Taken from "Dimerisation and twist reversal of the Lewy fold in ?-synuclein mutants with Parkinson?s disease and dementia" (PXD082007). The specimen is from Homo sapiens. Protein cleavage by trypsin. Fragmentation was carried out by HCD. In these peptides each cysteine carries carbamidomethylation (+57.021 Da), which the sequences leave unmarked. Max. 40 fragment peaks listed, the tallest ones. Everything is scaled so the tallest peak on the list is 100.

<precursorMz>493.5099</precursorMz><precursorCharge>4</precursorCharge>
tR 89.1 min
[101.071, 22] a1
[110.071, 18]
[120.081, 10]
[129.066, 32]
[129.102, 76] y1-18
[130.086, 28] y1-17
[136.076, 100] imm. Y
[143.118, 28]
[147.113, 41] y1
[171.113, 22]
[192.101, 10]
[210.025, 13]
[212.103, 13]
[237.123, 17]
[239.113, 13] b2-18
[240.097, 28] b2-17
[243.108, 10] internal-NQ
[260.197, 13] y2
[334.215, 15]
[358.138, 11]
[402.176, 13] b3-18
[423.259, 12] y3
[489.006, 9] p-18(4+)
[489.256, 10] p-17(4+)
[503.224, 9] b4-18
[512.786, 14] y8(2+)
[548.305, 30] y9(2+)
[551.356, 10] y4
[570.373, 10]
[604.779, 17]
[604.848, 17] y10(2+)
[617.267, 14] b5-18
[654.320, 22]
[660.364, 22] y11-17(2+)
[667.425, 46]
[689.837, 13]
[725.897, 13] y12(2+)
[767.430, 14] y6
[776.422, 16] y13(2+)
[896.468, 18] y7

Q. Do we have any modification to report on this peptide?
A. Modifications to report: none.

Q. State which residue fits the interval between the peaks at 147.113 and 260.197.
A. Gap of 113.084 observed, consistent with residue mass 113.084 for leucine or isoleucine (L/I).

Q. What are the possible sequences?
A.
- QQYTNQLAKETDKYIK	99%

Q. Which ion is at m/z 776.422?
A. m/z 776.422 is due to y13(2+), that is, the last 13 residues (TNQLAKETDKYIK), charge 2+.

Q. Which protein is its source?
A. Syntaxin-7 (STX7, O15400), residues 56 to 71.

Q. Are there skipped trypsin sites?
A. Cleavage was missed after K9 and K13, for a total of 2.

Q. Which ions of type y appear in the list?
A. y1, y2, y3, y4, y6, y7, y8, y9, y10, y12 and y13.